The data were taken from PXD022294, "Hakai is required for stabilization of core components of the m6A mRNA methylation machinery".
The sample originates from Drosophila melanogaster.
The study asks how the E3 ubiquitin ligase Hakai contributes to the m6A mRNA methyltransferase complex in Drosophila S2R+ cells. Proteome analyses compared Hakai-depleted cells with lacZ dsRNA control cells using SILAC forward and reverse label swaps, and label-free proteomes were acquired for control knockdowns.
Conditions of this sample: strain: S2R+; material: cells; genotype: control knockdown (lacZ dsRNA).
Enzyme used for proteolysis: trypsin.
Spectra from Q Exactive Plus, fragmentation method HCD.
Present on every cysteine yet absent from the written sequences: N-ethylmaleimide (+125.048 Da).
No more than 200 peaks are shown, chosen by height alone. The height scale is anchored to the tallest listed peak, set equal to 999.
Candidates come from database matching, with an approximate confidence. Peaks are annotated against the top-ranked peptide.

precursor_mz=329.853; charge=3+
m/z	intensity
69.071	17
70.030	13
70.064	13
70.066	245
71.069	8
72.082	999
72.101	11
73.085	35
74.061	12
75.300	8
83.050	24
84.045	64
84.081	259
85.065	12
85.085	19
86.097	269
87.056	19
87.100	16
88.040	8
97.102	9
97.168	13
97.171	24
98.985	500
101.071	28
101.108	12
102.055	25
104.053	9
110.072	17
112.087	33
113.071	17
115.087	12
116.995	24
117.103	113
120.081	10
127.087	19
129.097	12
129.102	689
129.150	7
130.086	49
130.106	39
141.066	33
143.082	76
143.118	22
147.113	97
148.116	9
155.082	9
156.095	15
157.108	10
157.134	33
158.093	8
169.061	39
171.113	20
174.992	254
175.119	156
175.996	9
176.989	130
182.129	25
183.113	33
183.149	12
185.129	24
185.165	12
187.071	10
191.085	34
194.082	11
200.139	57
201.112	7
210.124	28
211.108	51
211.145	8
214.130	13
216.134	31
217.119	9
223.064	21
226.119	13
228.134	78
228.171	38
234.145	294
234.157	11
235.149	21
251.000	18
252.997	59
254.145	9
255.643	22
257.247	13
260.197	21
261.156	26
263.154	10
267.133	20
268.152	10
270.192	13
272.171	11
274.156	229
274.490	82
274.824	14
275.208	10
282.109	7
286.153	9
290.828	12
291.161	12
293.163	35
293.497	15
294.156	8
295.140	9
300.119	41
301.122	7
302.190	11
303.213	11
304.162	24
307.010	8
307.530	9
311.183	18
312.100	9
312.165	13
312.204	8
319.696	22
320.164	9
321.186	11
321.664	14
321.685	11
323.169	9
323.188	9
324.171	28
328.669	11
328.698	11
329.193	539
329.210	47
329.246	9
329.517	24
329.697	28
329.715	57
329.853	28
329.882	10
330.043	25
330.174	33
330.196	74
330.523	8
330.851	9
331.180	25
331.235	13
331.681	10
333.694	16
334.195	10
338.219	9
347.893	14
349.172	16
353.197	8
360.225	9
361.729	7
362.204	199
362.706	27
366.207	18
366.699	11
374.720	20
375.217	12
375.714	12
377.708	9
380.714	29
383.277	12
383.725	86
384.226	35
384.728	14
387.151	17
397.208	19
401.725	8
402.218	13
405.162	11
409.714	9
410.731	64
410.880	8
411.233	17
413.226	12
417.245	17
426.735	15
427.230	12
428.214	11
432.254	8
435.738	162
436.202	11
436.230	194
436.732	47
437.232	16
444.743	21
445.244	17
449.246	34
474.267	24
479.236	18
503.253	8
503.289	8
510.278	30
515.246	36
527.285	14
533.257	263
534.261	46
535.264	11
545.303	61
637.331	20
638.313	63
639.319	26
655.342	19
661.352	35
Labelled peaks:
P immonium	70.066
P immonium isotope	71.069
V immonium	72.082
V immonium isotope	73.085
y1++	74.061
Q-NH3 immonium	84.045
K-NH3 immonium	84.081
K-NH3 immonium isotope	85.085
D immonium	88.040
Q immonium	101.071
K immonium	101.108
y1-H2O+	129.102
y1-NH3+	130.086
y1-H2O+ isotope	130.106
y1+	147.113
y1+ isotope	148.116
a2+	200.139
b2-H2O+	210.124
b2-NH3+	211.108
y2-H2O+	216.134
y2-NH3+	217.119
b2+	228.134
y2+	234.145
y2+ isotope	235.149
y7+++	254.145
y5++	267.133
PSD-H2O internal	282.109
PSD internal	300.119
PSD internal isotope	301.122
prec+++	329.853
y3+	349.172
b7++	377.708
y7++	380.714
PSDS internal	387.151
KPSD internal	428.214
y8-H2O++	435.738
y4+	436.202
y8-NH3++	436.230
y8-NH3++ isotope	436.732
y8-NH3++ 2nd isotope	437.232
y8++	444.743
y8++ isotope	445.244
y5-H2O+	515.246
y5+	533.257
y5+ isotope	534.261
y5+ 2nd isotope	535.264
y6+	661.352
Top hit: VQVKPSDSK
Confidence in the match: high
Calculated mass: 986.5397 Da | Matched intensity: 45% | Backbone bonds with an ion: 8 of 8 | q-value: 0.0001 | Protein: Nuclear pore membrane glycoprotein 210 (Gp210, A1Z6H7) | Taxon: Drosophila melanogaster | Measured neutral mass: 986.537 Da | Residues the ladder does not order: none